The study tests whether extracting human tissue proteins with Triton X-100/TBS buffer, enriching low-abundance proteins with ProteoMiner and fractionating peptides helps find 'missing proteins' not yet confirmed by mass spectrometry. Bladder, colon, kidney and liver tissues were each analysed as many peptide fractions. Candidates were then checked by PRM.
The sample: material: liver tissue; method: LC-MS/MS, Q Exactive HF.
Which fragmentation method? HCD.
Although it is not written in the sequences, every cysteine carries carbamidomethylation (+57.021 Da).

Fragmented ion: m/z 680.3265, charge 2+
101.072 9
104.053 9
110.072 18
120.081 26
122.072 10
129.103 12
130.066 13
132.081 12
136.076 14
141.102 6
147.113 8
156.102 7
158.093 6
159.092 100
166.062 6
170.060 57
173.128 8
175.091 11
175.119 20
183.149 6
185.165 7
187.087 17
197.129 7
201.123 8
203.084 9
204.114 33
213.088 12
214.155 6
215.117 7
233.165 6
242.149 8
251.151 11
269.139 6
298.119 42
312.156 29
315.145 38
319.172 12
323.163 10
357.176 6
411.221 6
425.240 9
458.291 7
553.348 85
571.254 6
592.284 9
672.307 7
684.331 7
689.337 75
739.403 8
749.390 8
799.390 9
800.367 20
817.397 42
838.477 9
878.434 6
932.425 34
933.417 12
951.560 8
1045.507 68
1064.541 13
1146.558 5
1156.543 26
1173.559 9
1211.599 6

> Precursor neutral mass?
1358.638 Da, where the mass equals 2 times (m/z − 1.00728).

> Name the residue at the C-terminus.
Arginine, symbol R.

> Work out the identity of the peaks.
101.072 immonium Q; 158.093 y1-NH3; 159.092 immonium W; 175.119 y1; 214.155 int QL-CO; 242.149 int QL; 298.119 b2-NH3; 315.145 b2; 319.172 y3; 357.176 int QLD; 592.284 y5; 672.307 y6-NH3; 689.337 y6; 799.390 y7-H2O; 800.367 y7-NH3; 817.397 y7; 932.425 y8; 1045.507 y9; 1156.543 y10-NH3; 1173.559 y10

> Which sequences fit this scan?
WQLDQPSWSGR (prob. 99%)